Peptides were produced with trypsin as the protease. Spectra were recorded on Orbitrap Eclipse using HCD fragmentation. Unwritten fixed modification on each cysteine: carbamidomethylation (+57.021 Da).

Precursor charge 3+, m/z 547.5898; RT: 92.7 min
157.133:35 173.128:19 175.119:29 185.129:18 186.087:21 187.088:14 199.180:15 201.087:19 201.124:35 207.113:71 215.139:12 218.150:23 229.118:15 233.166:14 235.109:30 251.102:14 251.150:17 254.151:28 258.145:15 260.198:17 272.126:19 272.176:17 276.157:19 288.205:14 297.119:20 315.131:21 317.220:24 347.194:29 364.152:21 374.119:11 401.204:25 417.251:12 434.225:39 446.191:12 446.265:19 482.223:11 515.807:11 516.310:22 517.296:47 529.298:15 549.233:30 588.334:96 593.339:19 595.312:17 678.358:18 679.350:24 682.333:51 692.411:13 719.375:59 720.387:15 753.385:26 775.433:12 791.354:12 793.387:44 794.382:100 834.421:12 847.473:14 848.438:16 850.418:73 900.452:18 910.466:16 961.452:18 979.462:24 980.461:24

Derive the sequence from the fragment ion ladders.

Precursor neutral mass is 1639.748 Da (m/z 547.5898, charge state 3+).

From a start of water plus a proton (19.018), the y ions read from the C-terminal end:
y2 218.150: +199.132 = possibly A + K (order not shown)
y3 317.220: +99.070 = V
y4 446.265: +129.045 = E
y5 517.296: +71.031 = A
y6 588.334: +71.038 = A
y7 719.375: +131.041 = M
y8 850.418: +131.043 = M
y9 979.462: +129.044 = E
Taking the last y ion from MH+ leaves 661.29 = an unresolved gap

We read the b series from the N-terminus, starting from a proton (1.007):
b2 235.109: +234.102 = possibly A + Y, or F + S, or H + P (order not shown)
b3 364.152: +129.043 = E
b5 549.233: +185.081 = possibly A + N, or G + Q (order not shown)
b7 791.354: +242.121 = possibly E + L/I, or K + N, or N + Q (order not shown)

Joining the ladders at b 549.233 and y 979.462: 113.07 = L/I

These singly charged ions give only part of the sequence: (234.102 Da)E(185.081 Da)LEMMAAEV(199.132 Da). Any L could be I.

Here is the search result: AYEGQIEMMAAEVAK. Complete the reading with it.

AY weighs 234.100, for the gap of 234.102.
GQ weighs 185.080, for the gap of 185.081.
AK weighs 199.132, for the gap of 199.132.
The peptide's calculated mass is 1639.759 Da.

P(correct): 0.99
What each peak is:
  218.150 y2
  317.220 y3
  446.265 y4
  517.296 y5
  588.334 y6
  719.375 y7
  850.418 y8
  979.462 y9
  235.109 b2
  364.152 b3
  549.233 b5
  791.354 b7
  201.124 y2-NH3
  961.452 y9-H2O
  207.113 a2
  272.126 int. AAE
  297.119 int. EGQ-H2O
  315.131 int. EGQ
  980.461 y9 13C